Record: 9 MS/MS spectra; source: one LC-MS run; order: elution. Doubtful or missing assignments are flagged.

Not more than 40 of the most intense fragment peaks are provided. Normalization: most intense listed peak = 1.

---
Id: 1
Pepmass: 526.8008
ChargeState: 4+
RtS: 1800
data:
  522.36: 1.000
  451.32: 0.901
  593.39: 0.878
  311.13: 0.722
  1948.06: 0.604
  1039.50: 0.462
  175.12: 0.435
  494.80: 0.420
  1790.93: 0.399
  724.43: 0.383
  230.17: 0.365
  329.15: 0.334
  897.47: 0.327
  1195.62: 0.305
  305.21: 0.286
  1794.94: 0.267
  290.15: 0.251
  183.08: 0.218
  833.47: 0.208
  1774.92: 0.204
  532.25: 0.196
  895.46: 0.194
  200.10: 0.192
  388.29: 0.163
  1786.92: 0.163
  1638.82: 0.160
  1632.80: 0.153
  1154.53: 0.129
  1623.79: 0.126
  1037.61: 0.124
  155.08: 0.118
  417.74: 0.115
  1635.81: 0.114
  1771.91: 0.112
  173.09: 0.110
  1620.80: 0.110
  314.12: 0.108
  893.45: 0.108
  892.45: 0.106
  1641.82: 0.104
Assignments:
175.12 y1
305.21 tag ion
1195.62 y7
Top candidate: (+304.21)-GK(+304.21)N(+0.98)ENESEK(+304.21)R, probability 0.30

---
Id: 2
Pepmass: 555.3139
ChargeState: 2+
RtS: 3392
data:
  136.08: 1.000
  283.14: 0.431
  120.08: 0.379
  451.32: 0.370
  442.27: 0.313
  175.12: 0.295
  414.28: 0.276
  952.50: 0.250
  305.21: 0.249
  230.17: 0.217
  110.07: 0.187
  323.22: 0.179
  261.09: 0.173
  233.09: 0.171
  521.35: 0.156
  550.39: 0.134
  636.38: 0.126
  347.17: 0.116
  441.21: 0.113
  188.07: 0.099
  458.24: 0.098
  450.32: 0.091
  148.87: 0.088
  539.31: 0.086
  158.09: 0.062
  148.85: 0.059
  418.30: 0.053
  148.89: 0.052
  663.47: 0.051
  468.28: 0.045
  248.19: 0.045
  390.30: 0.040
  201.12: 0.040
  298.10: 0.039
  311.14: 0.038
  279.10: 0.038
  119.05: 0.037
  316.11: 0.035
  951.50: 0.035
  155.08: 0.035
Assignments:
233.09 a2
261.09 b2
305.21 tag ion
451.32 y1
550.39 y2
663.47 y3
Top candidate: MEADLVK(+304.21), probability 0.60

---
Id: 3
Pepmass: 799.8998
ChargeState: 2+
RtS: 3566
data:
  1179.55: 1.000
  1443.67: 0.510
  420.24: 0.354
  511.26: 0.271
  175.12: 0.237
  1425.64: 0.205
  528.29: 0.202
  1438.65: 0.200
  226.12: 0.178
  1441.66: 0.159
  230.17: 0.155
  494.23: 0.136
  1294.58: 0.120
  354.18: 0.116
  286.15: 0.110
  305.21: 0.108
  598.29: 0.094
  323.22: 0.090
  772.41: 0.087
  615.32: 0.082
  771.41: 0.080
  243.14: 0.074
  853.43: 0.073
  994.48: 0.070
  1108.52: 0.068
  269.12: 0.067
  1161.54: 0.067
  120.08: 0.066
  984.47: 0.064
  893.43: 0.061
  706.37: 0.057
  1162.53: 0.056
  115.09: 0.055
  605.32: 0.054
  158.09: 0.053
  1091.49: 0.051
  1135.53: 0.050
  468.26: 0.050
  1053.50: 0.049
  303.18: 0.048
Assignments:
120.08 immonium F
158.09 y1-NH3
175.12 y1
226.12 int. PQ
286.15 y2-NH3
303.18 y2
305.21 tag ion
354.18 int. PQQ
420.24 b1
511.26 y4-NH3
528.29 y4
598.29 y5-NH3
605.32 b3
615.32 y5
706.37 b4
853.43 b5
893.43 y7
984.47 b6
994.48 y8
1053.50 b7-H2O
1091.49 y9-NH3
1108.52 y9
1161.54 y10-H2O
1162.53 y10-NH3
1179.55 y10
Top candidate: (+304.21)-N(+0.98)ANTFMSPQQR, probability 0.99

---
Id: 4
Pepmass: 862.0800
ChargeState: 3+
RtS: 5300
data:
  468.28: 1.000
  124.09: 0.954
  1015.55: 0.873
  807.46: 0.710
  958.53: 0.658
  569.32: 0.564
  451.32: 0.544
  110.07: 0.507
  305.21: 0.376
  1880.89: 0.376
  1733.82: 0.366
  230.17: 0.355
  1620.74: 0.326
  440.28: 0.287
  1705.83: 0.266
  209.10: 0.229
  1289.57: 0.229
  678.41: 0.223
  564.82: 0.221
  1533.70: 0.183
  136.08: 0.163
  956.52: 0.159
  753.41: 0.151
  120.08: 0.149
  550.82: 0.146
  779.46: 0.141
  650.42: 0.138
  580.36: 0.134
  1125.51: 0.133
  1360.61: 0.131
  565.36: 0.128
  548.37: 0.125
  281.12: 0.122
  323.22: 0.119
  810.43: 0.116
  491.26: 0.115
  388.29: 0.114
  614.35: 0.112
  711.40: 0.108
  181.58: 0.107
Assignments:
110.07 immonium H
120.08 immonium F
136.08 immonium Y
305.21 tag ion
440.28 a1
468.28 b1
569.32 b2
753.41 b4
810.43 b5
1289.57 y11
1360.61 y12
1533.70 b13
1620.74 b14
1705.83 a15
1733.82 b15
1880.89 b16
Top candidate: (+304.21)-YTPSGQSGAAASESLFISNHAY + a sodium ion in place of a proton (+21.982 Da) (site open), probability 0.40

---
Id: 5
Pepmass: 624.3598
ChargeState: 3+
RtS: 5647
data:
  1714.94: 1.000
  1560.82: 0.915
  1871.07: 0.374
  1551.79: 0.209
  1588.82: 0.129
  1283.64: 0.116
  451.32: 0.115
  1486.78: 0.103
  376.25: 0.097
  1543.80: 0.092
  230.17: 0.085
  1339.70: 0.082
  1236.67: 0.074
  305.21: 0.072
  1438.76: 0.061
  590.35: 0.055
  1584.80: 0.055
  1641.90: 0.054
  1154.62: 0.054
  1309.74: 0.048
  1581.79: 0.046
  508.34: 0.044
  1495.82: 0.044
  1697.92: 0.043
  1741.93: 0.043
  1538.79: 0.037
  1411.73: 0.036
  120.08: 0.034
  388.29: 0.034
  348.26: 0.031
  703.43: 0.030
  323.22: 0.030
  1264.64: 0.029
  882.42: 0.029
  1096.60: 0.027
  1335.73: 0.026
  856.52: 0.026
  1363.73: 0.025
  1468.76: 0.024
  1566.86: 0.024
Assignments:
305.21 tag ion
348.26 a1
376.25 b1
451.32 y1
508.34 y2
1309.74 y11
1335.73 a11
1363.73 b11
1495.82 y12
1871.07 precursor
Top candidate: (+304.21)-AWGPGLEGGIVGK(+304.21), carrying a sodium ion in place of a proton (+21.982 Da) at an undetermined site, probability 0.40

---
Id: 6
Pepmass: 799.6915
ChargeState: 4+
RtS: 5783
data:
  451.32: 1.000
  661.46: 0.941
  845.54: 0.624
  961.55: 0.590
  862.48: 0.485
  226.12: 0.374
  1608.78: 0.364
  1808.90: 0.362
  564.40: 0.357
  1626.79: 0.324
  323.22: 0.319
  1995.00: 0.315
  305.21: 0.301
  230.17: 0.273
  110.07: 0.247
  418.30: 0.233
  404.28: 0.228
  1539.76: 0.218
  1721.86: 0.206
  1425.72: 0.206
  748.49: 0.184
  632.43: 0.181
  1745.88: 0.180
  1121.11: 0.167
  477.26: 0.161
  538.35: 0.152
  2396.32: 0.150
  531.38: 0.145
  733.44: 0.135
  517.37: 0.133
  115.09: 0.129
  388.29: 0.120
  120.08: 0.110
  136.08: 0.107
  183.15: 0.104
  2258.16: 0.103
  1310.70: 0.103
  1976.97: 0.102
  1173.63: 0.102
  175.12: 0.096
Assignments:
110.07 immonium H
226.12 int. PQ
305.21 tag ion
404.28 b1
451.32 y1
517.37 b2
564.40 y2
661.46 y3
733.44 b4
748.49 y4
845.54 y5
862.48 b5
961.55 b6
1173.63 b8
1310.70 b9
1425.72 b10
1539.76 b11
1608.78 b12-H2O
1626.79 b12
1721.86 b13-H2O
1808.90 b14-H2O
1995.00 b16-H2O
Top candidate: (+304.21)-VISEEVPDHDNSLSVSIPQPSPLK(+304.21), probability 0.99

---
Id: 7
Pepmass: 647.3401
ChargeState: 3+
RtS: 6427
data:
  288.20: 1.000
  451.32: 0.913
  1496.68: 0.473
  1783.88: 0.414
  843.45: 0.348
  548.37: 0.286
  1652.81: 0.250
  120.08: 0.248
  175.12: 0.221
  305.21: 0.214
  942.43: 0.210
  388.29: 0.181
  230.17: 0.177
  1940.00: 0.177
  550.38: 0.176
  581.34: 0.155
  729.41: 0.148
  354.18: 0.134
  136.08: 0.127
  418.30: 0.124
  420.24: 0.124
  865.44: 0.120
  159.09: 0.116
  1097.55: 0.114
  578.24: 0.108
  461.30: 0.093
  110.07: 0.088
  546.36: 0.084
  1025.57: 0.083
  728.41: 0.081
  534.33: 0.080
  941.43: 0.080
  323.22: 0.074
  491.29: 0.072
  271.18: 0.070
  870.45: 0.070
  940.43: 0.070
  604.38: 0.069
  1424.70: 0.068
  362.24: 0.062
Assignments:
159.09 immonium W
175.12 y1
271.18 y2-NH3
288.20 y2
305.21 tag ion
491.29 b1
604.38 b2
843.45 y7
1097.55 b6
1424.70 b9
1652.81 b11
1940.00 precursor
Top candidate: (+304.21)-WILENDPTELDLR + a sodium ion in place of a proton (+21.982 Da) (site open), probability 0.90

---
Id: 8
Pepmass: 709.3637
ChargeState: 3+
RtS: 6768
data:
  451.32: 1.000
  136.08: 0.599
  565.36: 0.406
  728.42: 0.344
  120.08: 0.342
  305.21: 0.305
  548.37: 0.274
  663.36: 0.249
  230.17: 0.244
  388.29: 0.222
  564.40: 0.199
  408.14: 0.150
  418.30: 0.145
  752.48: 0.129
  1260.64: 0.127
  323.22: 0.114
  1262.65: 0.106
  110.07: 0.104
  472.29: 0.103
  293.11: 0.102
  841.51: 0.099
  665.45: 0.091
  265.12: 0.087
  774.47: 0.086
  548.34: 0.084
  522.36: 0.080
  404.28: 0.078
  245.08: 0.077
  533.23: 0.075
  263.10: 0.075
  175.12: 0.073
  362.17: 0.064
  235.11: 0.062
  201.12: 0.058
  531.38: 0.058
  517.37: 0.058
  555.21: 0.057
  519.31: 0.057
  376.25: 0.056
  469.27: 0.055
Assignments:
120.08 immonium F
136.08 immonium Y
235.11 int. DF-CO
245.08 int. ED
263.10 int. DF
265.12 a2
293.11 b2
305.21 tag ion
362.17 int. DFV
408.14 b3
451.32 y1
548.34 y2-NH3
555.21 b4
565.36 y2
728.42 y3
841.51 y4
Top candidate: YEDFVVDGFNVLYNK(+304.21), probability 0.99

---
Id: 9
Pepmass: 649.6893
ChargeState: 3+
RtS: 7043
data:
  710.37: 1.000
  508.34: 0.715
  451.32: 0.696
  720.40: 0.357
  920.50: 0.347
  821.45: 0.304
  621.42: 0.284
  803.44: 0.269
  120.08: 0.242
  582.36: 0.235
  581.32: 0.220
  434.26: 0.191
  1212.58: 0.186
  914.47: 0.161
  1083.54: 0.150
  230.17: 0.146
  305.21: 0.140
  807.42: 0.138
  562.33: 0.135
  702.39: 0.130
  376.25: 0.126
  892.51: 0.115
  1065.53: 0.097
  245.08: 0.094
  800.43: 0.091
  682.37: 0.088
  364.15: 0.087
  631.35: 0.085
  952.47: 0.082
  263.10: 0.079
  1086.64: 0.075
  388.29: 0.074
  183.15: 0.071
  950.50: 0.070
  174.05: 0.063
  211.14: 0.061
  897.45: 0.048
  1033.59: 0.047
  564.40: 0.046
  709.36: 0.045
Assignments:
120.08 immonium F
183.15 int. PL-CO
211.14 int. PL
305.21 tag ion
434.26 b1
451.32 y1
581.32 b2
582.36 y2
682.37 a3
710.37 b3
800.43 y3
807.42 b4
892.51 a5
897.45 y4-NH3
914.47 y4
920.50 b5
1033.59 b6
Top candidate: (+304.21)-EFEPLLNW(+31.99)MK(+304.21), probability 0.90

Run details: The material is from Mus musculus. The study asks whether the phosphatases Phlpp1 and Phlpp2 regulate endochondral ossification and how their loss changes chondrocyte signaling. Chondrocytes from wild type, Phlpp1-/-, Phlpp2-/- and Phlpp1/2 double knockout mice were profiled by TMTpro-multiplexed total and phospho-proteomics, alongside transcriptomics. Sample details: material: chondrocytes; extract: total protein (unenriched); fraction: 01. The proteins were cleaved with trypsin. The mass spectrometer used for acquisition was Orbitrap Fusion Lumos.